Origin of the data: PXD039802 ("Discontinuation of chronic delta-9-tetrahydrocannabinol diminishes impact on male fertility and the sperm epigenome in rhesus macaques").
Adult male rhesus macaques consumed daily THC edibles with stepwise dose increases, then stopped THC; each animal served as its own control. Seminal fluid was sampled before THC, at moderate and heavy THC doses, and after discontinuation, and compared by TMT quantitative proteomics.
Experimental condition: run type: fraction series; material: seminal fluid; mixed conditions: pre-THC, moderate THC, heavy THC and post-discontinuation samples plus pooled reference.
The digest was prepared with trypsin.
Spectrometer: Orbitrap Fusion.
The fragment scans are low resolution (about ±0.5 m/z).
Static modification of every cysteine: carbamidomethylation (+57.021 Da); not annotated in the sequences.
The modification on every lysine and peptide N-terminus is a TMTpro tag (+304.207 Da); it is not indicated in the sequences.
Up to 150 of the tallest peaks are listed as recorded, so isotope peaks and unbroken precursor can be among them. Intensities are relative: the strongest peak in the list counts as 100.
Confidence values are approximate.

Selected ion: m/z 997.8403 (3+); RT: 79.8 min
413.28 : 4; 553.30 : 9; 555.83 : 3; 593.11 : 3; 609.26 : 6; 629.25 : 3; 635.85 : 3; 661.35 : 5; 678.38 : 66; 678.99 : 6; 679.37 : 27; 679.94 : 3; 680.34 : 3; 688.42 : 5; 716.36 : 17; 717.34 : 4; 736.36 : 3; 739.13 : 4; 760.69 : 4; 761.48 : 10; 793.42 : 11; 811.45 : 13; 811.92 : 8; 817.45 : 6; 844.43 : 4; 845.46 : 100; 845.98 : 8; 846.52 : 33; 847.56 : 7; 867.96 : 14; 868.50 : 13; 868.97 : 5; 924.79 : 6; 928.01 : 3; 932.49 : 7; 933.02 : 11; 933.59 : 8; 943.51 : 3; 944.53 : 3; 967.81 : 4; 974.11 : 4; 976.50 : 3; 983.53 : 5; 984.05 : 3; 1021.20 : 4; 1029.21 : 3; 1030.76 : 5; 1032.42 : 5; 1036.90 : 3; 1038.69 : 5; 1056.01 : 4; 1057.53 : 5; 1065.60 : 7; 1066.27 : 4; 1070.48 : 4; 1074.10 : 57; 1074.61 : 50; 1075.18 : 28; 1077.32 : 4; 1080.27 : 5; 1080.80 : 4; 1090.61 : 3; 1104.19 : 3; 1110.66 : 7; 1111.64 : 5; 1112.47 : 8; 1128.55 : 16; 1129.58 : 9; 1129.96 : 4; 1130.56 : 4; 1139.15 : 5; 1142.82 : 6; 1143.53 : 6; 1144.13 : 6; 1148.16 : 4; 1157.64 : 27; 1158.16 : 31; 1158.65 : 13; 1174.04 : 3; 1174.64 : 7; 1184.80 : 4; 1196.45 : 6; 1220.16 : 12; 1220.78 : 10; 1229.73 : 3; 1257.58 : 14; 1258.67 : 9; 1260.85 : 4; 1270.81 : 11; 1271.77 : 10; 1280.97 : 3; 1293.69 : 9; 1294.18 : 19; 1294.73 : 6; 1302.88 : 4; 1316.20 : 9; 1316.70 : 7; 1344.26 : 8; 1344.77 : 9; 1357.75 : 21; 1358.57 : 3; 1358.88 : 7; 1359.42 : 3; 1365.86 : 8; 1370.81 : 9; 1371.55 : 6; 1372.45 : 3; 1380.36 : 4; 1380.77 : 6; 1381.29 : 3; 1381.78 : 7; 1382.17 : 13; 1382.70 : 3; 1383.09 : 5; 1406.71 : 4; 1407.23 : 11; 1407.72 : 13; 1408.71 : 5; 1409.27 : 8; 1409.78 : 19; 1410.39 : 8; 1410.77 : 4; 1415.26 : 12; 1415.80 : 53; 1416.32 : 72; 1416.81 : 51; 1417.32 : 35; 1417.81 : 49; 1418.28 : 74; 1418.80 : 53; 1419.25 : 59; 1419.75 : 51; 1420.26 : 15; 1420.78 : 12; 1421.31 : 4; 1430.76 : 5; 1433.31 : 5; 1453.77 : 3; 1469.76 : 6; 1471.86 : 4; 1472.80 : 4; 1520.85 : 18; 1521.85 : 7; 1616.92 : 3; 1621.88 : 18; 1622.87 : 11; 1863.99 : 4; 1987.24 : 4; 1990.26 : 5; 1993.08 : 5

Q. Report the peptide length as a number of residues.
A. The peptide is 20 residues long.

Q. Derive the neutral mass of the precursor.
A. Computed: 2990.499 Da. Method: (m/z − 1.00728) × 3.

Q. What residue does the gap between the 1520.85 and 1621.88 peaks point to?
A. Observed difference: 101.03. Matching residue: threonine (T). Residue mass: 101.05.

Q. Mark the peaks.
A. 678.38 is y6; 1110.66 is y7 +K; 1270.81 is y8 +C; 1357.75 is y9 +S; 1520.85 is y10 +Y; 1621.88 is y11 +T; 811.45 is y11^2+; 867.96 is y12^2+ +I; 1863.99 is y13 +E; 1993.08 is y14 +E; 1074.10 is y16^2+ +PG; 1220.16 is y18^2+ +YE; 1293.69 is y19^2+ +F; 553.30 is b2 +TF; 716.36 is b3 +Y; 845.46 is b4 +E; 1128.55 is b7 +PGE; 1257.58 is b8 +E; 1370.81 is b9 +I; 1471.86 is b10 +T; 736.36 is b10^2+; 1157.64 is b14^2+; 1316.20 is b17^2+ +PGY; 1365.86 is b18^2+ +V; 1409.27 is b19^2+ +S; 661.35 is y6-NH3; 1453.77 is b10-H2O; 688.42 is a3; 717.34 is b3 isotope; 1111.64 is y7 isotope; 1129.58 is b7 isotope; 1258.67 is b8 isotope; 1271.77 is y8 isotope; 1358.57 is y9 isotope; 1472.80 is b10 isotope; 1521.85 is y10 isotope; 1622.87 is y11 isotope

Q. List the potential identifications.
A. TFYEPGEEITYSCKPGYVSR 99%